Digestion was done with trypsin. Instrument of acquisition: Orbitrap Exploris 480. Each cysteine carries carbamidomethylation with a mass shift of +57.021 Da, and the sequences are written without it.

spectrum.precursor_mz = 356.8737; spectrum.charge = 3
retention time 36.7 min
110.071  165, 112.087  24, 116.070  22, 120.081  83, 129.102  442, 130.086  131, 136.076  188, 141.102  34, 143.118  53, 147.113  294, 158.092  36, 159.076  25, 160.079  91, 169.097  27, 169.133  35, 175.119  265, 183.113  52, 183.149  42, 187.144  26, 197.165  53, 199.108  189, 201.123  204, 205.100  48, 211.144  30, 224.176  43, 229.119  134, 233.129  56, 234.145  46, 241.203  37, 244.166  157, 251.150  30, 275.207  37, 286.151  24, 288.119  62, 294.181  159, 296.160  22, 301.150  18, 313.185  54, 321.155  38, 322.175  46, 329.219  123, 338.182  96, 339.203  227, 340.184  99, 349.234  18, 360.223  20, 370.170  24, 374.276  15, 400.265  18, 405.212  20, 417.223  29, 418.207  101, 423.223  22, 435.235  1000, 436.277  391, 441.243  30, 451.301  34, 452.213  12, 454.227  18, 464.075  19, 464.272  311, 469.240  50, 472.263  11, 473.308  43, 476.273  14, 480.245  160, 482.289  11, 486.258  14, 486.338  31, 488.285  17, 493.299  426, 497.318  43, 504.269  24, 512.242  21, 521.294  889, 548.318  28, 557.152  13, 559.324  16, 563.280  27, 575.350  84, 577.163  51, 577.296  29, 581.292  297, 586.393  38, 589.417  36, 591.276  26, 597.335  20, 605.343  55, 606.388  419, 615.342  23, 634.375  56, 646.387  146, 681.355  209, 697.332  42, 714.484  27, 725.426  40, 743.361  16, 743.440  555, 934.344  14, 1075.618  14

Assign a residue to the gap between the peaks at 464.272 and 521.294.
The interval measures 57.022 and matches glycine (G), residue mass 57.021.

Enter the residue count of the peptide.
9 residues.

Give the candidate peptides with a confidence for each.
LRGHGIPYR, near certain

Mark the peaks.
imm H at 110.071, imm R-NH3 at 112.087, imm Y at 136.076, y1-NH3 at 158.092, y1 at 175.119, y2-NH3 at 321.155, y2 at 338.182, y3-H2O at 417.223, y3-NH3 at 418.207, y3 at 435.235, a4 at 436.277, b4 at 464.272, a5 at 493.299, b5-NH3 at 504.269, b5 at 521.294, y4 at 548.318, y5 at 605.343, b6 at 634.375

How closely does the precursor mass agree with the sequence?
The error is +0.4 ppm, given a calculated m/z of 356.8736.

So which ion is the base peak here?
Peak at m/z 435.235, assigned y3: the last 3 residues (PYR), charge 1+.